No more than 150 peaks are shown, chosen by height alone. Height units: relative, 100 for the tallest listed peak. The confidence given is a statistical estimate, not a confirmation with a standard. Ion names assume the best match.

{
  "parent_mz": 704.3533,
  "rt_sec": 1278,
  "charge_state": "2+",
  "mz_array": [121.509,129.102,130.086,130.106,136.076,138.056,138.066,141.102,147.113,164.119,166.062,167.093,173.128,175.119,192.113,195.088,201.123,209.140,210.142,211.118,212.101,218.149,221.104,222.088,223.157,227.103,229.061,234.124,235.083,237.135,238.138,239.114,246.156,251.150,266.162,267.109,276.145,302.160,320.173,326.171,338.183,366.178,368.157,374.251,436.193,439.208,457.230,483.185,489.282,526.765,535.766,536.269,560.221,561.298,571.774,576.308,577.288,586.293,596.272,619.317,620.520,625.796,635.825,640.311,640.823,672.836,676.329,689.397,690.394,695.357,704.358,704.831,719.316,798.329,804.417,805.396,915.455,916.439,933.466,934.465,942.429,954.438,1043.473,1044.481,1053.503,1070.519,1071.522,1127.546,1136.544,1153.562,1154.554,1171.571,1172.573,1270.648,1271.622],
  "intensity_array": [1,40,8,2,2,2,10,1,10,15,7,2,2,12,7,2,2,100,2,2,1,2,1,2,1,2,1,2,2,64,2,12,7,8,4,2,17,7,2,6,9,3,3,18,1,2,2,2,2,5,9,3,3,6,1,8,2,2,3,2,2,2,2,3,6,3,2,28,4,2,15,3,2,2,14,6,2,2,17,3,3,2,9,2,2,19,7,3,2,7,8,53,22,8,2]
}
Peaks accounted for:
y1 +K: 147.113
y2 +A: 218.149
y3 +R: 374.251
y4 +D: 489.282
y5 +S: 576.308
y6 +L: 689.397
y7 +D: 804.417
y8 +E: 933.466
y9 +H: 1070.519
y9 2+: 535.766
y10 +T: 1171.571
y10 2+: 586.293
y11 +V: 1270.648
y11 2+: 635.825
b2 +HV: 237.135
b3 +T: 338.183
b6 +HED: 719.316
y1-H2O: 129.102
y1-NH3: 130.086
y2-NH3: 201.123
y8-H2O: 915.455
y8-NH3: 916.439
y9-NH3: 1053.503
y9-H2O 2+: 526.765
y10-H2O: 1153.562
y10-NH3: 1154.554
y10-H2O 2+: 577.288
b3-H2O: 320.173
b4-H2O: 457.230
a2: 209.140
parent-H2O 2+: 695.357
parent 2+: 704.358
int TH-CO: 211.118
int TH-H2O: 221.104
int TH: 239.114
int HE: 267.109
int THE: 368.157
int THED: 483.185
y1-H2O M+1: 130.106
a2 M+1: 210.142
b2 M+1: 238.138
y9 2+ M+1: 536.269
y6 M+1: 690.394
y8 M+1: 934.465
y9 M+1: 1071.522
y10 M+1: 1172.573
Sequence: HVTHEDLSDRAK (99%)
Modified residues: none
Monoisotopic mass: 1406.6902 Da
Explained intensity: 73%
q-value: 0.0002
From protein: Glutamate synthase (NADPH), homotetrameric (gltA, Q73QN6)
Residues: 11-22
Species: Treponema denticola
Order taken from the database: none

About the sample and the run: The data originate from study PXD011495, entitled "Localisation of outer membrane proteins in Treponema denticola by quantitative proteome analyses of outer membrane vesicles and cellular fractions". Sample organism: Treponema denticola ATCC 35405. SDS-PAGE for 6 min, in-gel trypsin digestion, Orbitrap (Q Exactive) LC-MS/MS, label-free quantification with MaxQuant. The enzyme used for digestion was trypsin. The instrument used was Q Exactive.